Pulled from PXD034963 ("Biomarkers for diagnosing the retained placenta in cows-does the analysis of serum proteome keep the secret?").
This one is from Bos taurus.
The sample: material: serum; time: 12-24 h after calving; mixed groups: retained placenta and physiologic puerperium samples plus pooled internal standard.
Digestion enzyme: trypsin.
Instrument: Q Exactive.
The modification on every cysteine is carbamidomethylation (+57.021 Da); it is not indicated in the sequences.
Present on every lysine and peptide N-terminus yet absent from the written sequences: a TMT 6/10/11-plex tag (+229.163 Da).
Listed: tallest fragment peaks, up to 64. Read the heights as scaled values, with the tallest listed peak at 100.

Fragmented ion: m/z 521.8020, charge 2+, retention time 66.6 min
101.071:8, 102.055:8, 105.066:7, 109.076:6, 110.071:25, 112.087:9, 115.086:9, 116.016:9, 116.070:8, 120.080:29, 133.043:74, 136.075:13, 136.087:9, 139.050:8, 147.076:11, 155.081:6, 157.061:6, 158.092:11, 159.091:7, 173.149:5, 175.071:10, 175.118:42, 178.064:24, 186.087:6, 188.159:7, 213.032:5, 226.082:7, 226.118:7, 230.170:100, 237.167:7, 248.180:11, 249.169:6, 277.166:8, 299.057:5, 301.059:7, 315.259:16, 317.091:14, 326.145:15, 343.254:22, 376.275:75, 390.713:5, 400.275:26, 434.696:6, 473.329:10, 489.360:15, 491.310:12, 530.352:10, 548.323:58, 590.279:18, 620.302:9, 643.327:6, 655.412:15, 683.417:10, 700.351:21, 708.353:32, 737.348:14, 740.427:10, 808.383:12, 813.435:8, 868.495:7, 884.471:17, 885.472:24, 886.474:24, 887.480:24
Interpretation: LGPWGQR 98%
PTMs: only the fixed ones | Monoisotopic mass: 1041.5923 Da | Error: -2.7 ppm | Matched intensity: 26% | Backbone bonds with an ion: 4 of 6 | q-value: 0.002 | Organism: Bos taurus | Precursor neutral mass: 1041.589 Da | Residues whose order the peaks leave open: P3-G5
Peak assignments: 101.071 imm Q, 112.087 imm R-NH3, 158.092 y1-NH3, 159.091 imm W, 175.118 y1, 230.170 whole tag, 315.259 a1, 343.254 b1, 400.275 b2, 643.327 y5, 700.351 y6, 740.427 b5